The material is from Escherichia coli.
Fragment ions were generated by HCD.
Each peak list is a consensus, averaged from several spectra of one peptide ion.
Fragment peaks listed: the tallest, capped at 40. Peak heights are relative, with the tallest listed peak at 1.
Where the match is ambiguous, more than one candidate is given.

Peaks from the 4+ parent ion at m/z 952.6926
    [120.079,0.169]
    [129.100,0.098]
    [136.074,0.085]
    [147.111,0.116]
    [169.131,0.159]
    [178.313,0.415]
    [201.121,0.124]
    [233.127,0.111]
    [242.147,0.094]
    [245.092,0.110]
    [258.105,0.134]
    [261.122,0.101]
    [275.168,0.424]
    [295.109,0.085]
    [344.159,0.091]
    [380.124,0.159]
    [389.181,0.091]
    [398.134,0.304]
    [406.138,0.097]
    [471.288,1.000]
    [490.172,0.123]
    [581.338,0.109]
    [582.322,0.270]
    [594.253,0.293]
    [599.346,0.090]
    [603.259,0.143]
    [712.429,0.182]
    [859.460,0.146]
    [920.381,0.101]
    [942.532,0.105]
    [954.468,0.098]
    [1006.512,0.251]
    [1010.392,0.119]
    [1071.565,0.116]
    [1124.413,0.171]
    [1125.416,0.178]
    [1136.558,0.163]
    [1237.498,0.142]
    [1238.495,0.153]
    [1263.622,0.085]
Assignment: YSM(ox)PVPMM(ox)NIINGGEHADNNVDIQEFM(ox)IQPVGAK
Confidence: tentative, 45%
Other contenders: YSM(ox)PVPM(ox)MNIINGGEHADNNVDIQEFM(ox)IQPVGAK - tentative, 45%
The doubt is over which residue is modified.
Organism: Escherichia coli
Fragment matches (first sequence):
immonium F 120.079
y(1)-H2O 129.100
immonium Y 136.074
y(1) 147.111
y(2)-NH3 201.121
M(ox)I-CO internal 233.127
IQ internal 242.147
M(ox)P internal 245.092
QE internal 258.105
M(ox)I internal 261.122
y(3) 275.168
FM(ox) internal 295.109
M(ox)PV internal 344.159
b(3)-H2O 380.124
M(ox)IQ internal 389.181
b(3) 398.134
y(5) 471.288
PMM(ox)N internal 490.172
y(6)-NH3 582.322
b(5) 594.253
y(6) 599.346
PMM(ox)NI internal 603.259
y(7) 712.429
y(8) 859.460
y(9)-CH4SO 942.532
y(10)-CH4SO 1071.565
y(11) 1263.622